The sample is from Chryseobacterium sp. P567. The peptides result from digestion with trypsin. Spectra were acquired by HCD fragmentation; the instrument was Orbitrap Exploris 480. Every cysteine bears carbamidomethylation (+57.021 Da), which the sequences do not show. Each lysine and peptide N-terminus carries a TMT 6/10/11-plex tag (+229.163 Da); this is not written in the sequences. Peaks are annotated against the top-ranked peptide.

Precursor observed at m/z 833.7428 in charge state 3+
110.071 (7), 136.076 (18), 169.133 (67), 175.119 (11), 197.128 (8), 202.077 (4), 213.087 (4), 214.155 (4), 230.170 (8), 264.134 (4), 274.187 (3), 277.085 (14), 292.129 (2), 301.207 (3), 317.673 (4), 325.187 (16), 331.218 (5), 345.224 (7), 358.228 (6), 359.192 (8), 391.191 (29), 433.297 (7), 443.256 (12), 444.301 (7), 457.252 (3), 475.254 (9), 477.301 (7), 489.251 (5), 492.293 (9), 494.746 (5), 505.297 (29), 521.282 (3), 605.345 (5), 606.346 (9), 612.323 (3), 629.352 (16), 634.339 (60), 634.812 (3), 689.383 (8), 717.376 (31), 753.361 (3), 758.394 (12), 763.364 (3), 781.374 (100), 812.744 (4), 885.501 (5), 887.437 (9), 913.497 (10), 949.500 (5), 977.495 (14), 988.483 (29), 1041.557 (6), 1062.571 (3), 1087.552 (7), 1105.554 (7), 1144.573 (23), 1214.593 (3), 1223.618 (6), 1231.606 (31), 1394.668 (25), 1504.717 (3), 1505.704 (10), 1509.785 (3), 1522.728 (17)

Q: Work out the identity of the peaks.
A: 175.119: y1 | 274.187: y2 | 345.224: y3 | 492.293: y4 | 629.352: y5 | 758.394: y6 | 887.437: y7 | 988.483: y8 | 494.746: y8++ | 1087.552: y9 | 1144.573: y10 | 1231.606: y11 | 1394.668: y12 | 1522.728: y13 | 301.207: b1 | 358.228: b2 | 505.297: b3 | 634.339: b4 | 781.374: b5 | 977.495: b7 | 1105.554: b8 | 612.323: y5-NH3 | 1504.717: y13-H2O | 1505.704: y13-NH3 | 753.361: y13-NH3++ | 717.376: b5-CH4SO | 763.364: b5-H2O | 913.497: b7-CH4SO | 1041.557: b8-CH4SO | 477.301: a3 | 606.346: a4 | 949.500: a7 | 169.133: int(PV-CO) | 197.128: int(PV) | 264.134: int(QY-CO) | 277.085: int(EM[Oxidation]) | 292.129: int(QY) | 325.187: int(PVQ) | 110.071: immonium H | 136.076: immonium Y | 230.170: whole tag

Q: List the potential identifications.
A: AGFEM[Oxidation]PVQYSGVTEEHFAVR (99%)

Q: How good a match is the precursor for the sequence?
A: The calculated value is m/z 833.7440, and the resulting error is -1.5 ppm.

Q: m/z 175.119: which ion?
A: The ion y1 gives the peak at m/z 175.119; it corresponds to the last residue (R), charge 1+.